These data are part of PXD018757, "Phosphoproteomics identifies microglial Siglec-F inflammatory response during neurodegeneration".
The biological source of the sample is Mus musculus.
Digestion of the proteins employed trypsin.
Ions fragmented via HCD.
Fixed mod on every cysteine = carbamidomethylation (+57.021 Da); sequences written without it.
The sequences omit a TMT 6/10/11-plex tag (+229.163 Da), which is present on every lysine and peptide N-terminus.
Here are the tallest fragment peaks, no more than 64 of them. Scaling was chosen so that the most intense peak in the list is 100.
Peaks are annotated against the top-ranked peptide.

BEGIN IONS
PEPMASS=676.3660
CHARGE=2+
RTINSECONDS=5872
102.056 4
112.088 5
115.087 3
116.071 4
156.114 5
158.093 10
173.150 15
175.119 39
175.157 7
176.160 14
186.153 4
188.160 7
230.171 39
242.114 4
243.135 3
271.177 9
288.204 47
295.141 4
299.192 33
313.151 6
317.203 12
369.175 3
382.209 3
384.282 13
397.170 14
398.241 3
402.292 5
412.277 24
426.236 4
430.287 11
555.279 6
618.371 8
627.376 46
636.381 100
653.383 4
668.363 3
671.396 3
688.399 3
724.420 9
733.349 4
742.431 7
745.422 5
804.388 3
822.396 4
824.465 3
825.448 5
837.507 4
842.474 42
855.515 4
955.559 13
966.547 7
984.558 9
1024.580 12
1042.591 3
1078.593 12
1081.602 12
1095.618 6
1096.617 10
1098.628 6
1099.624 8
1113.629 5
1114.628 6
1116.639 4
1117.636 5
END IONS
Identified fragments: E immonium (102.06); R-NH3 immonium (112.09); y1-NH3 (158.09); y1 (175.12); whole tag (230.17); PGS internal (242.11); LE internal (243.14); y2-NH3 (271.18); y2 (288.20); PGSA internal (313.15); a1 (369.18); b1 (397.17); b2-H3PO4 (412.28); PGSAL internal (426.24); PGSALE internal (555.28); precursor-H3PO4++ (627.38); b5-H3PO4 (653.38); y6 (688.40); b6-H3PO4 (724.42); b5-H2O (733.35); y7 (745.42); b6-H2O (804.39); b6 (822.40); y8-H2O (824.47); y8-NH3 (825.45); b7-H3PO4 (837.51); y8 (842.47); y9 (955.56); b8-H3PO4 (966.55)
Candidate: S(ph)LPGSALELR (confidence 0.99)
PTMs: phosphorylation on S1 | Chemical formula: C53[13C]4H100N14[15N]O20P | Theoretical neutral mass: 1350.7111 Da | Mass error: +4.7 ppm | Cleavages seen: 7 of 9 | Source protein: Liprin-alpha-3 (Ppfia3, P60469) | Observed mass: 1350.717 Da | Stretches of unproven order: S5-A6, L7-E8